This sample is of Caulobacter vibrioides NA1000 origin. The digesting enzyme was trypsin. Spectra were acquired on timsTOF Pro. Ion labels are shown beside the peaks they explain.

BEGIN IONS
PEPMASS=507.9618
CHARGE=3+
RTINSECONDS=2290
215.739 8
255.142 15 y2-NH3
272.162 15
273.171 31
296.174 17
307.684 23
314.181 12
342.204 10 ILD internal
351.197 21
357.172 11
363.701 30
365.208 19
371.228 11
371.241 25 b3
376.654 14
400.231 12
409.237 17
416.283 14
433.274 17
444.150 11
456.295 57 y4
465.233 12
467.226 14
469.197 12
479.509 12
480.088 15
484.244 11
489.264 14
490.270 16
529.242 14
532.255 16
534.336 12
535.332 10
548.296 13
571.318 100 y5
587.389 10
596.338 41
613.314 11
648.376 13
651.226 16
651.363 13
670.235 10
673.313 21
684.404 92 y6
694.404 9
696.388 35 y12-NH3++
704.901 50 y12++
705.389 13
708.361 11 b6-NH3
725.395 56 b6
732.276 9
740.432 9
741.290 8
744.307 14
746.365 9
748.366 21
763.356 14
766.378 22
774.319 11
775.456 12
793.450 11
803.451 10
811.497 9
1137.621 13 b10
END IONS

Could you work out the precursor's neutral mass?
1520.864 Da, calculated as (m/z − 1.00728) × 3.

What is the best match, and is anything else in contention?
ITRPEQILDALPR
How sure: near certain, 99%
Other candidates: none

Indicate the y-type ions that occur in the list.
y4, y5, y6 and y12.

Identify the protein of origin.
Myo-inositol catabolism protein IolD (iolD, A0A0H3C735), residues 156 to 168.

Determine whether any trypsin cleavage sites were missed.
No site was missed.

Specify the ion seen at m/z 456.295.
m/z 456.295 = y4; the last 4 residues (ALPR), charge 1+.